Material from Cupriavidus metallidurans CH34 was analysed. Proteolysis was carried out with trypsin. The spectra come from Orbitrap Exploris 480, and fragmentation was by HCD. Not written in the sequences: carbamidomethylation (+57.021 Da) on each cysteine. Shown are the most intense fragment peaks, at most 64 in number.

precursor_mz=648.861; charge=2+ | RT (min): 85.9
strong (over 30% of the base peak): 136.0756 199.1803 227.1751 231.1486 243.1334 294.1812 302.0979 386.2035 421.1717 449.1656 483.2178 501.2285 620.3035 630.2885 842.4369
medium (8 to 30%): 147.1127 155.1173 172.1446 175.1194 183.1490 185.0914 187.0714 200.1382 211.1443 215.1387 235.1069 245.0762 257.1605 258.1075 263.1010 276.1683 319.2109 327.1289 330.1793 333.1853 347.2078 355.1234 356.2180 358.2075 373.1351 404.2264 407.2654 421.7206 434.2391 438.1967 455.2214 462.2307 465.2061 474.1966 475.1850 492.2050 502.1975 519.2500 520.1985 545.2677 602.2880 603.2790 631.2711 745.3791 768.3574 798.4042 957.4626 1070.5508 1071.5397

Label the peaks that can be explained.
175.1194 y1, 333.1853 y3, 545.2677 y5, 745.3791 y7, 842.4369 y8, 421.7206 y8++, 957.4626 y9, 1070.5508 y10, 227.1751 b2, 199.1803 a2

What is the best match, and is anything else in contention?
LILDPSLPDSAR (prob. 99%)

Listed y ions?
y1, y3, y5, y7, y8, y9 and y10.

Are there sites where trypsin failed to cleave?
None present.

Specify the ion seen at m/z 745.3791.
Peak m/z 745.3791 -> y7: the last 7 residues (SLPDSAR), charge 1+.

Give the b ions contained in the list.
b2.